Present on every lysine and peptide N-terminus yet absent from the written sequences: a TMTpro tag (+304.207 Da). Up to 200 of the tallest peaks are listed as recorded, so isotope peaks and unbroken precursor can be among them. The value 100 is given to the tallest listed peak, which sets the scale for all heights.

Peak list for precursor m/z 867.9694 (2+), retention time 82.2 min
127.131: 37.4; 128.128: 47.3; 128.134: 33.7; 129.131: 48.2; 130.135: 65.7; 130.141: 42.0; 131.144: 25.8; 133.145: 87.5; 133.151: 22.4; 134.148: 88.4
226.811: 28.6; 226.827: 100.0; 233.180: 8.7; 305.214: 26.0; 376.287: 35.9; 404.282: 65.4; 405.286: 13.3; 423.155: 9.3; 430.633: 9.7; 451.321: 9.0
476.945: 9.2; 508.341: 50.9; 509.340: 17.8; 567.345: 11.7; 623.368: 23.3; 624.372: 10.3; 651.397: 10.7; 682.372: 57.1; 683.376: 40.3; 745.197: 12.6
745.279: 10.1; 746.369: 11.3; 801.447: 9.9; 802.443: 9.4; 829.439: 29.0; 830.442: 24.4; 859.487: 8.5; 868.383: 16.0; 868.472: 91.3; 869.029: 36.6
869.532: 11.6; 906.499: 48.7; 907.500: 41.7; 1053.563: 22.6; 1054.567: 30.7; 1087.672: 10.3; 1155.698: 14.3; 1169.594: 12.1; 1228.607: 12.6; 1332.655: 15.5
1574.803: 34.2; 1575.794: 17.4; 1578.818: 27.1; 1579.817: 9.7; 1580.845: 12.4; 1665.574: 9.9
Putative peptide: VYDFPWDGK
P(correct): 99%
Other contenders: -
Mass error: -1.8 ppm
Cleavages seen: 7 of 8
Source protein: tRNA-specific adenosine deaminase (tadA, Q6MR63)
Location: 233-241
Residues whose order the peaks leave open: P5-W6
Fragment ions: [(127.131, "tag reporter"), (128.128, "tag reporter"), (128.134, "tag reporter"), (129.131, "tag reporter"), (130.135, "tag reporter"), (130.141, "tag reporter"), (131.144, "tag reporter"), (133.145, "tag reporter"), (133.151, "tag reporter"), (134.148, "tag reporter"), (305.214, "tag ion"), (376.287, "a1"), (404.282, "b1"), (405.286, "b1 M+1"), (451.321, "y1"), (508.341, "y2"), (509.340, "y2 M+1"), (567.345, "b2"), (623.368, "y3"), (624.372, "y3 M+1"), (682.372, "b3"), (683.376, "b3 M+1"), (801.447, "a4"), (802.443, "a4 M+1"), (829.439, "b4"), (830.442, "b4 M+1"), (906.499, "y5"), (907.500, "y5 M+1"), (1053.563, "y6")]

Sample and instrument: The sample analysed here came from Bdellovibrio bacteriovorus HD100. Conditions of this sample: strain: HD100 and K-12 MG1655; material: cell pellet; genotype: wild type; medium: Ca/HEPES buffer. Protease: trypsin. These spectra were measured on Orbitrap Fusion Lumos.